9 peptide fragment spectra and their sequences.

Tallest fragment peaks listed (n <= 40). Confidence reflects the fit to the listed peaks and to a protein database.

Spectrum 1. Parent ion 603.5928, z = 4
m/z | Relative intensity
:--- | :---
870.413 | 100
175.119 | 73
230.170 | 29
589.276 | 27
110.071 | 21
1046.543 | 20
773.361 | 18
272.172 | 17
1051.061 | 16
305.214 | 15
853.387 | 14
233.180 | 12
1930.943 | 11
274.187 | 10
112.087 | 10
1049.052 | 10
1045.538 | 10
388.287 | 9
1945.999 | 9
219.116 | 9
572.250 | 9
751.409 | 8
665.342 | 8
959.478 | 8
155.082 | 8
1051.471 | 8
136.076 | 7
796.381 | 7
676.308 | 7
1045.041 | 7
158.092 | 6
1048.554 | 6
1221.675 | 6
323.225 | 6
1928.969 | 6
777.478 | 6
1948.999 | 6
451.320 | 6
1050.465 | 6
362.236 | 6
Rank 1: (tmtpro)-GK(tmtpro)GEK(tmtpro)EPPSPGMER
Estimated probability: 0.90
Mods: a TMTpro tag on the N-terminus, a TMTpro tag on K2 and a TMTpro tag on K5
Formula: C86[13C]21H178N22[15N]6O31S
Bonds covered: 6 of 13
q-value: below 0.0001
Species: Homo sapiens
Neutral mass: 2410.342 Da
Fragment matches: 112.087 [imm. R-NH3]; 155.082 [internal-PG]; 158.092 [y1-NH3]; 175.119 [y1]; 305.214 [cleaved tag]; 362.236 [b1]; 572.250 [y5-NH3]; 589.276 [y5]; 676.308 [y6]; 773.361 [y7]; 853.387 [y8-NH3]; 870.413 [y8]

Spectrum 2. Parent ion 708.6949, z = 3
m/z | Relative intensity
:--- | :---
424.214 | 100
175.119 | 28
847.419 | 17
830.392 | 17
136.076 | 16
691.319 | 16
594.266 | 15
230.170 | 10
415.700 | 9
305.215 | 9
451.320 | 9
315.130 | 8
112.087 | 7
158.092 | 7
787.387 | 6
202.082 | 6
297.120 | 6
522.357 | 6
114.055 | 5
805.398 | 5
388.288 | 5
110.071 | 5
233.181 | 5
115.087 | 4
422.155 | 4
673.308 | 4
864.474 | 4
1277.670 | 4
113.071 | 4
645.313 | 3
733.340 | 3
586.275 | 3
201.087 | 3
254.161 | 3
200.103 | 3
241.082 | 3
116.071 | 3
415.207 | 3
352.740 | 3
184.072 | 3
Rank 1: (ac)-ASNVTNK(tmtpro)TDPRSMNSR
Estimated probability: 0.90
Mods: acetylation on the N-terminus and a TMTpro tag on K7
Formula: C79[13C]7H147N27[15N]2O31S
Bonds covered: 6 of 15
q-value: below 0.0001
Species: Homo sapiens
Neutral mass: 2123.063 Da
Fragment matches: 112.087 [imm. R-NH3]; 114.055 [b1]; 158.092 [y1-NH3]; 175.119 [y1]; 184.072 [internal-SN-H2O]; 201.087 [b2]; 202.082 [internal-SN]; 254.161 [internal-PR]; 297.120 [b3-H2O]; 305.215 [cleaved tag]; 315.130 [b3]; 415.207 [y7-H2O^2+]; 415.700 [y7-NH3^2+]; 424.214 [y7^2+]; 586.275 [internal-PRSMN]; 594.266 [y5]; 673.308 [internal-PRSMNS]; 733.340 [y6-NH3]; 830.392 [y7-NH3]; 847.419 [y7]; 1277.670 [b9]

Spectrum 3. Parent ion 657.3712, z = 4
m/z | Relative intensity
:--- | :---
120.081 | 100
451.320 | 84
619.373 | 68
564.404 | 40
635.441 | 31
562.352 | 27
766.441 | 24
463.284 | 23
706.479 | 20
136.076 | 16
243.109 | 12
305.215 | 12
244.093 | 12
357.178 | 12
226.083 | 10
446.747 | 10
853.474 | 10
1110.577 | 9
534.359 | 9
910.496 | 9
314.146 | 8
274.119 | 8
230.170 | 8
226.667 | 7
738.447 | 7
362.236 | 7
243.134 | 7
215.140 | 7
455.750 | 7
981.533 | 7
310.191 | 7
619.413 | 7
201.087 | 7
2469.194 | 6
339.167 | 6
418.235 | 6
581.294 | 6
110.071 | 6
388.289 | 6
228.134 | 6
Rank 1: (tmtpro)-GTVGFSGAELENLVNQAALK(tmtpro)
Estimated probability: 0.99
Mods: a TMTpro tag on the N-terminus and a TMTpro tag on K20
Formula: C104[13C]14H194N26[15N]4O36
Bonds covered: 13 of 19
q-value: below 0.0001
Species: Homo sapiens
Neutral mass: 2625.456 Da
Fragment matches: 120.081 [imm. F]; 201.087 [internal-AE]; 215.140 [internal-EL-CO]; 226.083 [internal-EN-H2O]; 228.134 [internal-NL]; 243.109 [internal-NQ]; 243.134 [internal-EL]; 244.093 [internal-EN]; 305.215 [cleaved tag]; 314.146 [internal-NQA]; 339.167 [internal-LEN-H2O]; 357.178 [internal-LEN]; 362.236 [b1]; 451.320 [y1]; 463.284 [b2]; 534.359 [a3]; 562.352 [b3]; 564.404 [y2]; 619.373 [b4]; 635.441 [y3]; 706.479 [y4]; 738.447 [a5]; 766.441 [b5]; 853.474 [b6]; 910.496 [b7]; 981.533 [b8]; 1110.577 [b9]

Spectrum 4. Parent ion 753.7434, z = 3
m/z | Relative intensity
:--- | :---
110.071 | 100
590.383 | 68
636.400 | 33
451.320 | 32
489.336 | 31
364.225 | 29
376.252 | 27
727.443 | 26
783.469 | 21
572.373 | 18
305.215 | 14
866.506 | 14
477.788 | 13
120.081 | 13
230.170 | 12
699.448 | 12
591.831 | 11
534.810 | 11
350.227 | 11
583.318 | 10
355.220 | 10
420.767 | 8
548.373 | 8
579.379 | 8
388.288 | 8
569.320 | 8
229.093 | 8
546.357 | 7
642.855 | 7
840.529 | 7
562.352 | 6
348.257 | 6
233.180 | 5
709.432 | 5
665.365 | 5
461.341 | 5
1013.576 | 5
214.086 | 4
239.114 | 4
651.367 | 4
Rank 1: (tmtpro)-AITHLNNNFM(ox)FGQK(tmtpro)
Estimated probability: 0.99
Mods: a TMTpro tag on the N-terminus, oxidation on M10 and a TMTpro tag on K14
Formula: C89[13C]14H161N23[15N]4O27S
Bonds covered: 13 of 13
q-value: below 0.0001
Species: Homo sapiens
Neutral mass: 2258.208 Da
Fragment matches: 110.071 [imm. H]; 120.081 [imm. F]; 229.093 [internal-NN]; 239.114 [internal-TH]; 305.215 [cleaved tag]; 348.257 [a1]; 355.220 [b4-H2O^2+]; 364.225 [b4^2+]; 376.252 [b1]; 420.767 [b5^2+]; 451.320 [y1]; 461.341 [a2]; 477.788 [b6^2+]; 489.336 [b2]; 534.810 [b7^2+]; 562.352 [y2-NH3]; 572.373 [b3-H2O]; 579.379 [y2]; 583.318 [b8-NH3^2+]; 590.383 [b3]; 591.831 [b8^2+]; 636.400 [y3]; 665.365 [b9^2+]; 699.448 [a4]; 709.432 [b4-H2O]; 727.443 [b4]; 783.469 [y4]; 840.529 [b5]; 866.506 [y5-CH4SO]; 1013.576 [y6-CH4SO]

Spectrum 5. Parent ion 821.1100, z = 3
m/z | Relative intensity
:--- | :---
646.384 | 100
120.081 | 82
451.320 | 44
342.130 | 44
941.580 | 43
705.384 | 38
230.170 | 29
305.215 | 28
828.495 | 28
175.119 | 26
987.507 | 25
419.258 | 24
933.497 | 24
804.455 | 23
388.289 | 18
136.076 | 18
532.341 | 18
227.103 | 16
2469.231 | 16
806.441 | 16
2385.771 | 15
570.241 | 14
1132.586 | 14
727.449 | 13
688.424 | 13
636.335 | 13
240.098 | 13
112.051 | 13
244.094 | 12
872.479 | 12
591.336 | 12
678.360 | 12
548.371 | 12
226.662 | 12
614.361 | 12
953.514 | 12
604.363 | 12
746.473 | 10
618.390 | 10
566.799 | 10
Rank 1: (tmtpro)-NLNPEDIDQLITISGM(ox)VIR
Estimated probability: 0.90
Mods: a TMTpro tag on the N-terminus and oxidation on M16
Formula: C100[13C]7H182N26[15N]2O35S
Bonds covered: 7 of 18
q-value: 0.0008
Species: Homo sapiens
Neutral mass: 2460.308 Da
Fragment matches: 175.119 [y1]; 305.215 [cleaved tag]; 342.130 [internal-PED]; 419.258 [b1]; 532.341 [b2]; 570.241 [internal-PEDID]; 614.361 [y6-CH4SO]; 618.390 [a3]; 646.384 [b3]; 678.360 [y6]; 727.449 [y7-CH4SO]; 828.495 [y8-CH4SO]; 872.479 [b5]; 941.580 [y9-CH4SO]; 987.507 [b6]

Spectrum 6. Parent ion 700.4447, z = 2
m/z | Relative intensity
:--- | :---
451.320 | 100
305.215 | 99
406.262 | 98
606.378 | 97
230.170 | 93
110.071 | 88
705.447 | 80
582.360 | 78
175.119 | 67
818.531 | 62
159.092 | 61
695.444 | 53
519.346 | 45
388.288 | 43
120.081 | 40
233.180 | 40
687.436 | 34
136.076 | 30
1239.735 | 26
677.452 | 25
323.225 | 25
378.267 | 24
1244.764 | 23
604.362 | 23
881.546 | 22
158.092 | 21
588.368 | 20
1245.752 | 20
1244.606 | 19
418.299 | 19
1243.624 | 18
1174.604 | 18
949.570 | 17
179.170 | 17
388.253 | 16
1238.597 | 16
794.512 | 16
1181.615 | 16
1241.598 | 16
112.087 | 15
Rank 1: (tmtpro)-TISVIMK(tmtpro)
Estimated probability: 0.99
Mods: a TMTpro tag on the N-terminus and a TMTpro tag on K7
Formula: C51[13C]14H116N10[15N]4O16S
Bonds covered: 6 of 6
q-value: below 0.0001
Species: Homo sapiens
Neutral mass: 1398.875 Da
Fragment matches: 305.215 [cleaved tag]; 378.267 [a1]; 406.262 [b1]; 451.320 [y1]; 519.346 [b2]; 582.360 [y2]; 588.368 [b3-H2O]; 606.378 [b3]; 677.452 [a4]; 687.436 [b4-H2O]; 695.444 [y3]; 705.447 [b4]; 794.512 [y4]; 818.531 [b5]; 881.546 [y5]; 949.570 [b6]

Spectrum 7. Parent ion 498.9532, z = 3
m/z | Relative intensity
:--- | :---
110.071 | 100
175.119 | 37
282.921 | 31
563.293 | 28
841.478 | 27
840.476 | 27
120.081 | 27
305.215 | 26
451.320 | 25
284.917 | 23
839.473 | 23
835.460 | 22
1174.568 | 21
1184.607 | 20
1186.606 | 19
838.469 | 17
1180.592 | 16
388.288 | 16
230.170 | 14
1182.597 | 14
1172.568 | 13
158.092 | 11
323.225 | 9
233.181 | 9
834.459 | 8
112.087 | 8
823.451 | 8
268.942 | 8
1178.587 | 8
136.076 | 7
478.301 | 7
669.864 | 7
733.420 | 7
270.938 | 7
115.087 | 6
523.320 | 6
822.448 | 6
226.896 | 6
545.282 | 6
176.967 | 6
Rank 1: (tmtpro)-SK(tmtpro)MFMSR
Estimated probability: 0.90
Mods: a TMTpro tag on the N-terminus and a TMTpro tag on K2
Formula: C53[13C]14H113N13[15N]4O16S2
Bonds covered: 2 of 6
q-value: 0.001
Species: Homo sapiens
Neutral mass: 1493.838 Da
Fragment matches: 112.087 [imm. R-NH3]; 120.081 [imm. F]; 158.092 [y1-NH3]; 175.119 [y1]; 305.215 [cleaved tag]; 478.301 [b3^2+]

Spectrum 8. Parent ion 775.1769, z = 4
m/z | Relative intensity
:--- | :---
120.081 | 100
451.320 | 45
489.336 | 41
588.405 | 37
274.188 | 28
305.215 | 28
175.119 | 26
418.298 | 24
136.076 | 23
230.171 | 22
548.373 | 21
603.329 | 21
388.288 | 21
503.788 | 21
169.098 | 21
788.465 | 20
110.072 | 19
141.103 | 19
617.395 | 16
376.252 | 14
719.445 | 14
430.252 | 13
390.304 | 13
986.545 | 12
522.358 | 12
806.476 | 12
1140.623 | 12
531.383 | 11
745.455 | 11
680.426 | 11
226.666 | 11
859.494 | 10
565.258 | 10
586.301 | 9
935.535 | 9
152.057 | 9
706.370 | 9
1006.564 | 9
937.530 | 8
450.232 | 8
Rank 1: (tmtpro)-IAVMSFPAEGVESALK(tmtpro)NNIEDVR
Estimated probability: 0.90
Mods: a TMTpro tag on the N-terminus and a TMTpro tag on K16
Formula: C124[13C]14H227N31[15N]4O42S
Bonds covered: 7 of 22
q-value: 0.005
Species: Homo sapiens
Neutral mass: 3096.678 Da
Fragment matches: 120.081 [imm. F]; 141.103 [internal-PA-CO]; 169.098 [internal-PA]; 175.119 [y1]; 274.188 [y2]; 305.215 [cleaved tag]; 390.304 [a1]; 418.298 [b1]; 489.336 [b2]; 588.405 [b3]; 719.445 [b4]; 788.465 [b5-H2O]; 806.476 [b5]; 935.535 [b6-H2O]

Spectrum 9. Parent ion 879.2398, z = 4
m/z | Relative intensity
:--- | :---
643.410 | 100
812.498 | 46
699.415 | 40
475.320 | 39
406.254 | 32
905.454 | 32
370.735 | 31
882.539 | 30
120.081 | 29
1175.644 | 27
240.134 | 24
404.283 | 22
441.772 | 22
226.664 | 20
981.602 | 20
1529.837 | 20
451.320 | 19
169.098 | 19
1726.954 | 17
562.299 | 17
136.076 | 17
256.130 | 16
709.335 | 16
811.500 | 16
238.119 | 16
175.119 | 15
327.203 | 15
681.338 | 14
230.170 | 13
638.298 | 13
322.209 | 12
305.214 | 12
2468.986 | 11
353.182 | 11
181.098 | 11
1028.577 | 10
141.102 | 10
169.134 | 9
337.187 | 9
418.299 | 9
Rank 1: (tmtpro)-VAPAPAAVVPPTGPGMAPVPTGVFTDIPISNIR
Estimated probability: 0.90
Mods: a TMTpro tag on the N-terminus
Formula: C155[13C]7H262N38[15N]2O44S
Bonds covered: 12 of 32
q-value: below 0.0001
Species: Homo sapiens
Neutral mass: 3512.930 Da
Fragment matches: 120.081 [imm. F]; 141.102 [internal-AP-CO]; 169.098 [internal-AP]; 175.119 [y1]; 238.119 [internal-PTG-H2O]; 240.134 [internal-APA]; 256.130 [internal-PTG]; 305.214 [cleaved tag]; 337.187 [internal-APAP]; 353.182 [internal-PPTG]; 404.283 [b1]; 475.320 [b2]; 643.410 [b4]; 699.415 [y6]; 811.500 [b6]; 812.498 [y7]; 882.539 [b7]; 981.602 [b8]; 1028.577 [y9]; 1175.644 [y10]; 1529.837 [y14]

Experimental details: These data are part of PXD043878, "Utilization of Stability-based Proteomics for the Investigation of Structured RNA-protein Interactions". The specimen is from Homo sapiens. Conditions of this sample: strain: LNCaP; material: nuclear lysate. Proteins were proteolysed with trypsin. Fragmentation: HCD; instrument: Orbitrap Exploris 480.